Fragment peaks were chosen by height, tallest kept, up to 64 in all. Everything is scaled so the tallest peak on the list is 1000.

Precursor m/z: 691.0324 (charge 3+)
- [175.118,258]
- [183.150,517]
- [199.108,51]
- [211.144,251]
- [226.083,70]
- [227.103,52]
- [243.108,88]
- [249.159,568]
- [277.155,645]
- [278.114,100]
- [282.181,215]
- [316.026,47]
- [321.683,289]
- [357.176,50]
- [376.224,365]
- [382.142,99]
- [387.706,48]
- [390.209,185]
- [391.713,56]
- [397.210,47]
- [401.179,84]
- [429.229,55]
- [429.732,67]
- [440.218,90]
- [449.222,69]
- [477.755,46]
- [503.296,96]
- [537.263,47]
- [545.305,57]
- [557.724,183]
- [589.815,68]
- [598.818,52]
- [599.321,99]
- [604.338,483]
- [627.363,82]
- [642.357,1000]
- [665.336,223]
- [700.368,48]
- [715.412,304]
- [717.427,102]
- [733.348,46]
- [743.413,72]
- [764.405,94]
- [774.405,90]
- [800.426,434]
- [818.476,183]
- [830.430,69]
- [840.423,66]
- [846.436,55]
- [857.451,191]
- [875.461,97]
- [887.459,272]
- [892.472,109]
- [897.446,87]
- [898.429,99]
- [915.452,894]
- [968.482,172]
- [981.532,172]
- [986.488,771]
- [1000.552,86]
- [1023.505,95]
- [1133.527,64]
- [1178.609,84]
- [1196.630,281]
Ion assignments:
175.118	y1
183.150	PL-28 internal
199.108	TP internal
211.144	PL internal
227.103	PE internal
243.108	NQ internal
249.159	a2
277.155	b2
282.181	PLA internal
321.683	y5^2+
357.176	LAN(deam)G internal
376.224	b3
391.713	y7-18^2+
397.210	PLAN(deam) internal
401.179	NQGT internal
449.222	y8-18^2+
545.305	y4
589.815	y11-18^2+
598.818	y11^2+
642.357	y5
700.368	b6-17
743.413	y6
800.426	y7
857.451	b8-18
875.461	b8
897.446	y8-18
898.429	y8-17
915.452	y8
968.482	y9-18
986.488	y9
1178.609	y11-18
1196.630	y11
Leading candidate: IYVVNQGTPLAN(deam)GTPEQIR
Probability correct: 0.99
Close rivals: none in contention
Molecular formula: C91H147N25O30
Monoisotopic mass: 2070.0746 Da
Error: +0.4 ppm
Explained intensity: 68%
Bond coverage: 10 of 18
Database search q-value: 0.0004
Residues the ladder does not order: I1-Y2, V4-T8, P9-L10, E16-I18

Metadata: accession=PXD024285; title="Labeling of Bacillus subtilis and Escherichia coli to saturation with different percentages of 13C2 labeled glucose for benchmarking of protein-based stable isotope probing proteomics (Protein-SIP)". Species listed for the study: Escherichia coli and Bacillus subtilis subsp. subtilis 6051-HGW. The sample: strain: K12; material: cells; medium: M9 minimal medium with glucose; treatment: glucose-2-13C labeling; dose: 0% 13C2 glucose (natural abundance). The protease here was trypsin. Note that the data were acquired on Q Exactive Plus with HCD fragmentation.